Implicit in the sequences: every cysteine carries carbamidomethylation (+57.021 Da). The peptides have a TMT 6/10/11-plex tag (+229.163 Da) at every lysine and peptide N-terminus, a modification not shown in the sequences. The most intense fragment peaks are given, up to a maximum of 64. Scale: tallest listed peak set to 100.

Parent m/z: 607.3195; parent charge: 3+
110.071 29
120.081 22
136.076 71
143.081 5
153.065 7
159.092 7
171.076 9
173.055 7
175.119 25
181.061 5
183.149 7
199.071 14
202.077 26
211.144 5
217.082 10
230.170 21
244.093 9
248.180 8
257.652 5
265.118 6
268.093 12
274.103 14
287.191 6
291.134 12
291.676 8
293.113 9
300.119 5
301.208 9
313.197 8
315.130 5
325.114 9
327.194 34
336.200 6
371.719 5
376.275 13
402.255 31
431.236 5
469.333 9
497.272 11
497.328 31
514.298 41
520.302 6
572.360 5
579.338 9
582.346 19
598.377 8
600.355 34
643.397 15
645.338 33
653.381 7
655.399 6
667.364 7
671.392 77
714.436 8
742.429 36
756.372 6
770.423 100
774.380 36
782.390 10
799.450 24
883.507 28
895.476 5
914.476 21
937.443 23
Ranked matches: {"GPITGDLYEMPLER": "99%"}
Modified residues: only the fixed ones | Chemical formula: C78[13C]4H131N18[15N]O25S | Monoisotopic mass: 1818.9389 Da | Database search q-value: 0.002 | Order not shown by the fragments: P2-I3, P11-E13
Labelled peaks:
175.119	y1
514.298	y4
257.652	y4 2+
645.338	y5
774.380	y6
937.443	y7
287.191	b1
497.328	b3
598.377	b4
655.399	b5
770.423	b6
883.507	b7
497.272	y4-NH3
756.372	y6-H2O
469.333	a3
742.429	a6
274.103	int TGD
136.076	imm(Y)
230.170	whole tag

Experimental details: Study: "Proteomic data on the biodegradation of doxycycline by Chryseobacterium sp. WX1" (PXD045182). Sample from Chryseobacterium sp. P567. Recorded for this sample: strain: WX1; material: cells; time: 24 h; medium: doxycycline degradation medium. Protease: trypsin. The instrument in this experiment was Orbitrap Exploris 480; ions were fragmented by HCD.